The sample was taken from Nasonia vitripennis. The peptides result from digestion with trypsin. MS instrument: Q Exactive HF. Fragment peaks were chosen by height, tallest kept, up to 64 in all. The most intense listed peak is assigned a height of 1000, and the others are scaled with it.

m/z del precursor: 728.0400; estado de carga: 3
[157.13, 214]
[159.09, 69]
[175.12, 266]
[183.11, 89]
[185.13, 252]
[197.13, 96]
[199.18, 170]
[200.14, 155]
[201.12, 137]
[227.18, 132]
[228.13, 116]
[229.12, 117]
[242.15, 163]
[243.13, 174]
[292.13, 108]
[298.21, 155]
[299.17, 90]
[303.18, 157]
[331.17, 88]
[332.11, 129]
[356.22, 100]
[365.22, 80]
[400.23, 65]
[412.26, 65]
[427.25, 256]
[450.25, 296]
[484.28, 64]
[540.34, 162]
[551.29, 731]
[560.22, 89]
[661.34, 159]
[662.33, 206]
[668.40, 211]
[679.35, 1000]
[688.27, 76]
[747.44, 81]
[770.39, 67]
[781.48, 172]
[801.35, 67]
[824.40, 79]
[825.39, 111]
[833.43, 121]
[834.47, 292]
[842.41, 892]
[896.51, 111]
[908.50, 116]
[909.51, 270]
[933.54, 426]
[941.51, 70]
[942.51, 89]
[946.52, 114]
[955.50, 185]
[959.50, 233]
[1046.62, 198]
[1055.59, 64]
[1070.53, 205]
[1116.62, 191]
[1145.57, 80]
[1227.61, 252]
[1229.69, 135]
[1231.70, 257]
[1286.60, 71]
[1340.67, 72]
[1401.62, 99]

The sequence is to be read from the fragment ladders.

At charge 3+, a precursor m/z of 728.0400 gives a neutral mass of 2181.098 Da.

y ions read from the C-terminal end; the starting point is water plus a proton (19.018):
y1 175.12: +156.10 = R
y2 303.18: +128.06 = Q
y3 450.25: +147.07 = F
y4 551.29: +101.04 = T
y5 679.35: +128.06 = Q
y6 842.41: +163.06 = Y
y7 955.50: +113.09 = L/I
y8 1070.53: +115.03 = D
y10 1286.60: +216.07 = a gap (could be D + T, or E + S, in either order)
y11 1401.62: +115.02 = D
Remaining mass between the last y ion and MH+: 780.49 = a gap (residues unknown)

b series | from N-terminus | start H+ (1.007):
b2 185.13: +184.12 = a gap (could be A + L/I, in either order)
b3 298.21: +113.08 = L/I
b4 427.25: +129.04 = E
b5 540.34: +113.09 = L/I
b6 668.40: +128.06 = Q
b7 781.48: +113.08 = L/I
b8 896.51: +115.03 = D
b ion 1227.61: +331.10 = a gap (residues unknown)

Together the steps give [184.12 Da]LELQLD[216.07 Da]DLYQTFQR, with each open stretch written as its mass. L = Leu or Ile.

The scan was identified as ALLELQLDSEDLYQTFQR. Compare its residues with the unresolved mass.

184.12 Da is AL, whose residues add up to 184.121.
216.07 Da is SE, whose residues add up to 216.075.
Whole peptide: calculated 2181.095 Da, measured 2181.098.

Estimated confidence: high, 99%
Marked peaks: 157.13 [a(2)] | 175.12 [y(1)] | 185.13 [b(2)] | 199.18 [internal-LL-CO] | 201.12 [internal-LD-CO] | 227.18 [internal-LL] | 229.12 [internal-LD] | 242.15 [internal-LQ] | 243.13 [internal-LE] | 292.13 [internal-YQ] | 298.21 [b(3)] | 303.18 [y(2)] | 331.17 [y(5)-H2O^2] | 332.11 [internal-DSE] | 356.22 [internal-LLE] | 427.25 [b(4)] | 450.25 [y(3)] | 484.28 [internal-LELQ] | 540.34 [b(5)] | 551.29 [y(4)] | 661.34 [y(5)-H2O] | 662.33 [y(5)-NH3] | 668.40 [b(6)] | 679.35 [y(5)] | 781.48 [b(7)] | 824.40 [y(6)-H2O] | 825.39 [y(6)-NH3] | 842.41 [y(6)] | 896.51 [b(8)] | 955.50 [y(7)] | 1070.53 [y(8)] | 1227.61 [b(11)] | 1286.60 [y(10)] | 1401.62 [y(11)]